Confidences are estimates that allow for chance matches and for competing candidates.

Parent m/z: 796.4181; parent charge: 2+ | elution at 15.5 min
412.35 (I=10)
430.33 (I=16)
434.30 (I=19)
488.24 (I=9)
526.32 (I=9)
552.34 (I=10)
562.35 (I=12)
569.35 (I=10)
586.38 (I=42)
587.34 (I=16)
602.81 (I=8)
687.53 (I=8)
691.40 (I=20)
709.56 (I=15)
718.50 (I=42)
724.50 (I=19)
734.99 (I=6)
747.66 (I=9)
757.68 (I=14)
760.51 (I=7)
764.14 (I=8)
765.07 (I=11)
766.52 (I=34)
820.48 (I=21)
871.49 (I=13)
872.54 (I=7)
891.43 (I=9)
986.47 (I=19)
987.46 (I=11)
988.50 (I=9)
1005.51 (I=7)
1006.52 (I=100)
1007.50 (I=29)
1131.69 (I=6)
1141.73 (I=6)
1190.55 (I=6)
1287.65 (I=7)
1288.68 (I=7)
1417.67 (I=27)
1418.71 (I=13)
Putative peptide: (itraq8)-EQEEADIAARR - 99%
Modified residues: an iTRAQ 8-plex tag on the N-terminus
Theoretical neutral mass: 1590.8269 Da
Mass error: -3.3 ppm
Intensity explained: 53%
Bonds covered: 8 of 10
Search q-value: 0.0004
From protein: Sorbin and SH3 domain containing 1 (Sorbs1, A0ABK0LDC1)
Order not fixed by the main ion series: I7-A8, A9-R10
Ions assigned:
412.35 (I=10) (?)
430.33 (I=16) (?)
434.30 (I=19) (b(1))
488.24 (I=9) (?)
526.32 (I=9) (?)
552.34 (I=10) (?)
562.35 (I=12) (b(2))
569.35 (I=10) (y(5)-NH3)
586.38 (I=42) (y(5))
587.34 (I=16) (y(5) 13C)
602.81 (I=8) (?)
687.53 (I=8) (?)
691.40 (I=20) (b(3))
709.56 (I=15) (b(10) 2+)
718.50 (I=42) (?)
724.50 (I=19) (?)
734.99 (I=6) (?)
747.66 (I=9) (?)
757.68 (I=14) (?)
760.51 (I=7) (?)
764.14 (I=8) (?)
765.07 (I=11) (?)
766.52 (I=34) (?)
820.48 (I=21) (b(4))
871.49 (I=13) (?)
872.54 (I=7) (?)
891.43 (I=9) (b(5))
986.47 (I=19) (?)
987.46 (I=11) (?)
988.50 (I=9) (?)
1005.51 (I=7) (?)
1006.52 (I=100) (b(6))
1007.50 (I=29) (b(6) 13C)
1131.69 (I=6) (?)
1141.73 (I=6) (y(10)-NH3)
1190.55 (I=6) (b(8))
1287.65 (I=7) (?)
1288.68 (I=7) (?)
1417.67 (I=27) (b(10))
1418.71 (I=13) (b(10) 13C)

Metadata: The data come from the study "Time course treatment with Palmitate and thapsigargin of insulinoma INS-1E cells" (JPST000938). Sampled organism(s): Rattus rattus. Sample conditions: material: INS-1E insulinoma cells; strain: INS-1E. Protein cleavage by trypsin. Which instrument and fragmentation? LTQ Orbitrap Velos and CID. Fragment m/z values are accurate only to about 0.5.